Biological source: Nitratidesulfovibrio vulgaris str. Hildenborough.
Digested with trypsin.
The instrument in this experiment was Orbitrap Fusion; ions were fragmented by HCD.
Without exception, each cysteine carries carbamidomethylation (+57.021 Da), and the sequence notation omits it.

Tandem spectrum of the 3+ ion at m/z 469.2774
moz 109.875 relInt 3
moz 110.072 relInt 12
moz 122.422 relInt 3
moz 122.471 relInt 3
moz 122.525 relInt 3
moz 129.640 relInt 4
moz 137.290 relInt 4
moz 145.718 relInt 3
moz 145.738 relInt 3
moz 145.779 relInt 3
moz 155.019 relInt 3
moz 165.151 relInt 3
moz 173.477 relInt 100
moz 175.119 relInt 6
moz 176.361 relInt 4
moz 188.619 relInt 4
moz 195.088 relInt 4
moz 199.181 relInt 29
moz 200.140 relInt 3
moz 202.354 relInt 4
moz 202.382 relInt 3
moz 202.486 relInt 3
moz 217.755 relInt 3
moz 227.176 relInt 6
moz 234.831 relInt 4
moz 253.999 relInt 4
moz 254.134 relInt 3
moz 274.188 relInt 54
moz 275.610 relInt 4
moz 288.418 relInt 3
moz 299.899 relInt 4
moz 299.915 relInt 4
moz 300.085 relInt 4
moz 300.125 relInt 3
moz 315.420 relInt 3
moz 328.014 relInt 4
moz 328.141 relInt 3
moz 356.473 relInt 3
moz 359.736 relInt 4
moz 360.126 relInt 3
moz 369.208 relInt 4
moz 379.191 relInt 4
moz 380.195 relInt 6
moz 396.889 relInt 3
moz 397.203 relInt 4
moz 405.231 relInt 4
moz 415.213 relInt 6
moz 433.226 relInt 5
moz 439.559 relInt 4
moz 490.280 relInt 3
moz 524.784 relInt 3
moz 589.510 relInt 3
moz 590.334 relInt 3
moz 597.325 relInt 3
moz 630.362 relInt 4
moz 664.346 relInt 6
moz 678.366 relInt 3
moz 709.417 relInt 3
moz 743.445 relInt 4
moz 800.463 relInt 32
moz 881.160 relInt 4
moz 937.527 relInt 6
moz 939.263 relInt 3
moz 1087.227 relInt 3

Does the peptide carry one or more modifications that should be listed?
No modifications to list.

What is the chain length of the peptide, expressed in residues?
It has 12 residues.

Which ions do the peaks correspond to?
y1 +R = 175.12 | y2 +V = 274.19 | y5 +QLD = 630.36 | y6 +L = 743.45 | y7 +G = 800.46 | y8 +H = 937.53 | y10++ +LE = 590.33 | b2 +II = 227.18 | y9-H2O++ = 524.78 | a2 = 199.18 | internal LEH = 380.20 | immonium H = 110.07

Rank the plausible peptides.
IILEHGLQLDVR (99%)

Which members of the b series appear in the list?
b2.

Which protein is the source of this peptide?
Glycine--tRNA ligase beta subunit (glyS, Q72AU3), residues 489 to 500.

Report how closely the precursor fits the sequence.
By calculation the m/z is 469.2769, which means an error of +1.0 ppm.

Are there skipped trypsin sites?
No, none.